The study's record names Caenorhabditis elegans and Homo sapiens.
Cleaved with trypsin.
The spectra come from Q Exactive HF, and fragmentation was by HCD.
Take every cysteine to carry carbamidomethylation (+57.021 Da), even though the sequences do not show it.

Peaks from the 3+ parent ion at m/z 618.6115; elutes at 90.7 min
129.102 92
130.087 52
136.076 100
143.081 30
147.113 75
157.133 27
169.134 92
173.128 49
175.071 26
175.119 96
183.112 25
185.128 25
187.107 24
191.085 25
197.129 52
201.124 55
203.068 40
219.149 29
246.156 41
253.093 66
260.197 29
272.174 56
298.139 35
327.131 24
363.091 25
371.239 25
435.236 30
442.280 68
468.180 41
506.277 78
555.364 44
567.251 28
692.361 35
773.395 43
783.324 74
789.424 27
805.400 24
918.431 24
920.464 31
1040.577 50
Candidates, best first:
- DHNTVTDMSSM(ox)IALM(ox)R (prob. 0.60)
- DHNTVTDM(ox)SSMIALM(ox)R (prob. 0.25)
Positional isomers that this scan does not fully resolve.
Source protein: Putative phospholipase B-like 1 (Y37D8A.2, Q9XWV2); Residues: 424-439; Neutral mass: 1852.813 Da
Annotation under the best match: 175.119: y(1), 506.277: y(4), 783.324: b(7), 442.280: y(4)-CH4SO, 253.093: b(2), 555.364: y(5)-CH4SO, 468.180: b(4), 435.236: y(3), 567.251: b(5), 789.424: y(7)-CH4SO, 371.239: y(3)-CH4SO